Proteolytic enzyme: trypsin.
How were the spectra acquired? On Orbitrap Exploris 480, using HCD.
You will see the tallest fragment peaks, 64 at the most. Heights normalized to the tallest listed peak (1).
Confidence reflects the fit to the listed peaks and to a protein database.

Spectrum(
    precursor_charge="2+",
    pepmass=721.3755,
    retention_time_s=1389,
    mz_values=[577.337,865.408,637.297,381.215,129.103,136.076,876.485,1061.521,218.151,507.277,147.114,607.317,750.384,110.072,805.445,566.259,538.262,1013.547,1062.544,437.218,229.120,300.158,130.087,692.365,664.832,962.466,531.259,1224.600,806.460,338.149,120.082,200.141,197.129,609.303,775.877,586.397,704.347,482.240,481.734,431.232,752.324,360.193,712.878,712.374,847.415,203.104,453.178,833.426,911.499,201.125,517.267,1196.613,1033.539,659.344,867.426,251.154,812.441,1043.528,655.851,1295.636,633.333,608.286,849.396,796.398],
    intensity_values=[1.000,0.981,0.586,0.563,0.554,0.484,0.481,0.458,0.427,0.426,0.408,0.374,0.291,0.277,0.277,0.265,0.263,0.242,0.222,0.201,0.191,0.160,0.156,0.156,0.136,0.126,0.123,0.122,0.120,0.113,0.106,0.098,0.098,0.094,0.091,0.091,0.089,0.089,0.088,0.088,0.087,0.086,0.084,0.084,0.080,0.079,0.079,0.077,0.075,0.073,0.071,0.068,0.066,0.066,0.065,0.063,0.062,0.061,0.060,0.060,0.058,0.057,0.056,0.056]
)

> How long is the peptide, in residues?
The peptide is 13 residues long.

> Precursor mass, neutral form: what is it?
The calculation (m/z − 1.00728) × 2 returns 1440.736 Da.

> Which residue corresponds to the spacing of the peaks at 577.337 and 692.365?
The gap amounts to 115.028; the matching residue is aspartate (D) at residue mass 115.027.

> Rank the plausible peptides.
#1 IDAEHALDPVYAK, probability 99%

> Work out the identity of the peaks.
110.072: imm(H)
129.103: y1-H2O
130.087: y1-NH3
136.076: imm(Y)
147.114: y1
197.129: internal PV
200.141: y2-H2O
201.125: a2
218.151: y2
229.120: b2
300.158: b3
338.149: internal AEH
360.193: internal PVY
381.215: y3
431.232: internal PVYA
437.218: internal HALD
453.178: internal DAEH
481.734: b9²⁺
482.240: b9²⁺+i
507.277: y9²⁺
538.262: a5
566.259: b5
577.337: y5
607.317: y11²⁺
609.303: a6
637.297: b6
664.832: y12²⁺
692.365: y6
712.374: parent-H2O²⁺
712.878: parent-H2O²⁺+i
750.384: b7
805.445: y7
865.408: b8
876.485: y8
962.466: b9
1013.547: y9
1033.539: a10
1043.528: b10-H2O
1061.521: b10
1224.600: b11
1295.636: b12

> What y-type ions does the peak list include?
y1, y2, y3, y5, y6, y7, y8, y9, y11 and y12.

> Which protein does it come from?
Protein RecA (recA, A0A6N7IRE1, Desulfofundulus thermobenzoicus), residues 98 to 110 (shared; other genes: 1).

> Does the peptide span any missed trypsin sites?
No.